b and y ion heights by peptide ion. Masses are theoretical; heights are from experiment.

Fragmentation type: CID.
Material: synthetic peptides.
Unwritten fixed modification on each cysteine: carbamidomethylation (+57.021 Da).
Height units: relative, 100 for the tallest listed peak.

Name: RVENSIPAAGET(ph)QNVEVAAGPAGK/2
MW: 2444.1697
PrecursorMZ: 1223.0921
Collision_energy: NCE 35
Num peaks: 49
372.224 10 y4
385.219 7 b3
429.246 18 y5
499.262 7 b4
500.283 21 y6
570.804 3 y12^2+
571.320 35 y7
586.294 17 b5
653.295 10 b12^2+
670.388 23 y8
699.378 100 b6
717.325 2 b13^2+
725.832 1 y14^2+
754.343 3 y15^2+
774.346 1 b14^2+
796.431 5 b7
799.431 23 y9
823.880 3 b15^2+
867.468 33 b8
888.402 3 b16^2+
898.499 3 y10
930.449 5 y19^2+
938.505 29 b9
973.965 11 y20^2+
995.527 11 b10
1008.973 4 b19^2+
1012.542 14 y11
1030.986 7 y21^2+
1037.484 1 b20^2+
1095.507 2 y22^2+
1121.529 4 b22^2+
1124.569 70 b11
1140.601 39 y12
1150.039 6 b23^2+
1305.583 8 b12
1321.615 10 y13
1433.642 5 b13
1450.657 4 y14
1507.679 16 y15
1547.685 6 b14
1578.716 13 y16
1646.753 19 b15
1649.753 17 y17
1746.806 60 y18
1775.796 8 b16
1859.890 3 y19
1874.864 22 b17
1945.901 17 b18
1946.922 5 y20

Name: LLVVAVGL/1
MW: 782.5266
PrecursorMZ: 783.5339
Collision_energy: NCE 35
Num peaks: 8
326.244 5 b3
359.229 2 y4
425.312 4 b4
458.297 5 y5
496.349 51 b5
557.366 4 y6
595.418 100 b6
652.439 33 b7

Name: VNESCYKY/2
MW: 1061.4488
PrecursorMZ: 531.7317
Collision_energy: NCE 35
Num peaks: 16
182.081 36 y1
214.119 36 b2
310.176 26 y2
343.161 20 b3
425.176 3 y6^2+
430.193 6 b4
441.195 25 b7^2+
473.239 22 y3
482.197 14 y7^2+
590.224 7 b5
633.270 26 y4
720.302 64 y5
753.287 36 b6
849.345 100 y6
881.382 60 b7
963.388 27 y7

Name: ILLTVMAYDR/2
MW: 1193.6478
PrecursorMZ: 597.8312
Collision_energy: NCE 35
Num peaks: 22
175.119 2 y1
227.175 30 b2
290.146 10 y2
328.147 4 y5^2+
340.259 14 b3
377.681 2 y6^2+
428.205 4 y7^2+
441.307 15 b4
453.209 30 y3
484.747 20 y8^2+
524.246 39 y4
540.376 47 b5
541.289 27 y9^2+
655.287 100 y5
671.416 15 b6
742.453 12 b7
754.355 35 y6
855.403 44 y7
905.516 3 b8
968.487 71 y8
1020.543 3 b9
1081.571 3 y9

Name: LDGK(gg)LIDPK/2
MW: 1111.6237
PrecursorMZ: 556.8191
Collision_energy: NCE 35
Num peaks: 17
229.118 3 b2
244.166 84 y2
359.193 19 y3
414.253 3 y6^2+
435.240 1 b7^2+
442.764 15 y7^2+
472.277 7 y4
483.766 3 b8^2+
500.277 11 y8^2+
528.278 14 b4
585.361 15 y5
641.362 13 b5
754.446 24 b6
827.499 1 y6
869.473 100 b7
884.520 7 y7
999.547 1 y8

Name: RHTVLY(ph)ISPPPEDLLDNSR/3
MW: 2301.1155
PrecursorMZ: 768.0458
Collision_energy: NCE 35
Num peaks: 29
376.194 2 y3
425.702 14 b6^2+
482.244 9 b7^2+
491.221 2 y4
494.283 2 b4
525.760 27 b8^2+
529.759 2 y9^2+
574.287 5 b9^2+
578.286 4 y10^2+
604.305 2 y5
607.367 5 b5
622.813 4 b10^2+
626.812 100 y11^2+
670.328 17 y12^2+
671.339 3 b11^2+
717.389 2 y6
726.870 2 y13^2+
735.861 2 b12^2+
832.416 2 y7
848.385 2 y14^2+
850.397 9 b6
906.458 6 b15^2+
963.481 10 b7
1050.513 50 b8
1058.511 4 y9
1147.566 1 b9
1155.564 15 y10
1252.617 19 y11
1339.649 3 y12